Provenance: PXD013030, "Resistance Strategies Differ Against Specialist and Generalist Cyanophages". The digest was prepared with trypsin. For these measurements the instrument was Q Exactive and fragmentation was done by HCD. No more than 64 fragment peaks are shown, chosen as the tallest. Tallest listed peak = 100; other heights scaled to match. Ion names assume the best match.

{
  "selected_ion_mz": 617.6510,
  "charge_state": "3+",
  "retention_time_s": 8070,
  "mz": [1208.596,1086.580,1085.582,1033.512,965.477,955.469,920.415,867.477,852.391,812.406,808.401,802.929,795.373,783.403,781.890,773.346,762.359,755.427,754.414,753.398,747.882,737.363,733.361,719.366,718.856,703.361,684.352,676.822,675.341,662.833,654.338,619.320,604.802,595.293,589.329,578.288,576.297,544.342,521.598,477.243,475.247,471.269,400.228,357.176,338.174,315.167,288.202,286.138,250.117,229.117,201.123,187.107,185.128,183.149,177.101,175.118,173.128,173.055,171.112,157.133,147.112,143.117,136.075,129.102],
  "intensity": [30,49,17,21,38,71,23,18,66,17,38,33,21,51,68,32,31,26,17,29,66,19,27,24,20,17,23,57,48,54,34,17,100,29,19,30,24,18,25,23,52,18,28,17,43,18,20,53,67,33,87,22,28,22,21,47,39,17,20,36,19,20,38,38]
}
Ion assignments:
y(1) +R	175.118
y(7)	795.373
y(8) +G	852.391
y(9) +L	965.477
y(11)++ +SK(cam)	619.320
y(12)++ +S	662.833
y(13)++ +I	719.366
y(14)++ +G	747.882
y(15)++ +A	783.403
b(2) +GD	173.055
b(3) +L	286.138
b(4) +A	357.176
b(16)++	781.890
internal-LGGS	315.167
imm. Y	136.075
Suggested sequence: GDLAGISSK(cam)LGGSAYQNR 0.75; none of these 0.25
Observed mass: 1849.931 Da